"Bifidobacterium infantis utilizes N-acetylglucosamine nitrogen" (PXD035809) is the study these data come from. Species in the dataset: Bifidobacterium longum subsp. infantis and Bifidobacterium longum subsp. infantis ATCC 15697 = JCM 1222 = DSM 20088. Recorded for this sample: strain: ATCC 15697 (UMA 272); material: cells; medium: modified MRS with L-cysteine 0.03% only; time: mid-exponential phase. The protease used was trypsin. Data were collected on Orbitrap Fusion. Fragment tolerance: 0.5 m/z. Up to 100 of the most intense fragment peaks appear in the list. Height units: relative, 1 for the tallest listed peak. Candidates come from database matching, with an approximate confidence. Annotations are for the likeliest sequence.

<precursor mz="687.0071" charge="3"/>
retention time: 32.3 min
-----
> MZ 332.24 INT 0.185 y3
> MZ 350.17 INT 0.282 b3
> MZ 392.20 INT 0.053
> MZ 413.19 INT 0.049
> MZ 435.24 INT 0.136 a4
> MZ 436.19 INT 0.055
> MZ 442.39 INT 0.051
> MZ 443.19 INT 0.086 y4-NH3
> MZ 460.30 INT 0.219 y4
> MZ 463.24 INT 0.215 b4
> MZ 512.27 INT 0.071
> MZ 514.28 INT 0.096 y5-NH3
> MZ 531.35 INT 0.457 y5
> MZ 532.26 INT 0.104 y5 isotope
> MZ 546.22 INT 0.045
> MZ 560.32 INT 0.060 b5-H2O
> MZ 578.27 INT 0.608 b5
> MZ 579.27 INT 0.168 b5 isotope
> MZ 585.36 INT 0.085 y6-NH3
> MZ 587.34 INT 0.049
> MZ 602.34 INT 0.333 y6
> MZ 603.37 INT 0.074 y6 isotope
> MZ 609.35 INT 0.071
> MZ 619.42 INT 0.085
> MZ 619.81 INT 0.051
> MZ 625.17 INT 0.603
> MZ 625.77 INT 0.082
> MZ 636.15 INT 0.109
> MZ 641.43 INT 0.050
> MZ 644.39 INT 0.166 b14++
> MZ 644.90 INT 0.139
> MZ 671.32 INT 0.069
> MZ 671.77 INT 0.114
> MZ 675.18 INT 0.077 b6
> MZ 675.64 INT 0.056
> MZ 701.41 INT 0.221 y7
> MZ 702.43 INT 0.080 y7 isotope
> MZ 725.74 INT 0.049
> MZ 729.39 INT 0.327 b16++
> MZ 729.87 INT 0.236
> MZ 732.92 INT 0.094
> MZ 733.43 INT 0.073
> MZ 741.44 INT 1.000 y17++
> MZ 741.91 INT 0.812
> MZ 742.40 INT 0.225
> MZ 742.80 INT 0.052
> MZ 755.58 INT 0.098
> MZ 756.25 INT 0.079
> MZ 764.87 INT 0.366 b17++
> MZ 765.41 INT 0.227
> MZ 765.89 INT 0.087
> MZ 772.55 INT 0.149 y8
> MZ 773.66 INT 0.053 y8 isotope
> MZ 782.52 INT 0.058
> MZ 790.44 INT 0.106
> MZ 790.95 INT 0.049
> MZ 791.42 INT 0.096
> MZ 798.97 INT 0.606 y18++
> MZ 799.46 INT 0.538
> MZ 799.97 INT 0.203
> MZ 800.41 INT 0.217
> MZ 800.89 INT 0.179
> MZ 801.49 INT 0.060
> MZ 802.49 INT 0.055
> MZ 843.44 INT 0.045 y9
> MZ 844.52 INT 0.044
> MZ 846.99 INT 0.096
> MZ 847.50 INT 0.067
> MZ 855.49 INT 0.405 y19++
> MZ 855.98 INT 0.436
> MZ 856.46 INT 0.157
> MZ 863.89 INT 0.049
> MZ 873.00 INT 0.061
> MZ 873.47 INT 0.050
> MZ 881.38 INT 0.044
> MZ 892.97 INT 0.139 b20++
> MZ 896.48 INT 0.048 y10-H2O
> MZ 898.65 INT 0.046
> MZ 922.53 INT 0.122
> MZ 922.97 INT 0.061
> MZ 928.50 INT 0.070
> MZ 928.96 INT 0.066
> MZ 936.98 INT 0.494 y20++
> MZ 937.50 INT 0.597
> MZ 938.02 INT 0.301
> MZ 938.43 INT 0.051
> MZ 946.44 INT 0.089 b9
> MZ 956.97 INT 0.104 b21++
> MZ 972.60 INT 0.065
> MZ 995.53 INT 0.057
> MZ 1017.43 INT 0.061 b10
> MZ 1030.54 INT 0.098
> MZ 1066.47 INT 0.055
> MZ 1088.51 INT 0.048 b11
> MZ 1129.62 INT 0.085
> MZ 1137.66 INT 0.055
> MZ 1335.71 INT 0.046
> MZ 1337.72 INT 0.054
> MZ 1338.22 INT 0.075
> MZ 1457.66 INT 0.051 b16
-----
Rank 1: GEYLDPEAAAAGAAAVAAQGQK
Confidence in the match: almost certain
Modified residues: none
Elemental formula: C88H139N25O32
Calculated mass: 2058.0018 Da
Matched intensity: 48%
Backbone bonds with an ion: 17 of 21
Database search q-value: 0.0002
Protein: 2,3-bisphosphoglycerate-dependent phosphoglycerate mutase (gpmA, B7GUR7)
Neutral mass: 2057.999 Da
Order not shown by the fragments: G1-E2, E7-A9, G12-A13